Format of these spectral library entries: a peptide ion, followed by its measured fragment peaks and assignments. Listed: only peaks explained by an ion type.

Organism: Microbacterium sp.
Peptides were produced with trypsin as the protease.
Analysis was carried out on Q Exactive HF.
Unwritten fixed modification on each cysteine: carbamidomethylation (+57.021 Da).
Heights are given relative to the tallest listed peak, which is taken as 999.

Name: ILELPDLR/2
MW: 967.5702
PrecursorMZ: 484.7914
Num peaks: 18
70.066 97 Imm-P
84.045 50 Imm-E-H2O
86.097 999 Imm-L/I
88.040 15 Imm-D
102.055 51 Imm-E
175.120 99 y1
199.180 400 a2
213.086 17 int PD
215.138 39 int LE-CO
227.175 210 b2
243.134 58 int LE
271.177 17 y2-NH3
288.202 412 y2
356.218 56 b3
500.283 101 y4
613.366 99 y5
742.409 272 y6
855.488 57 y7
Match confidence: firm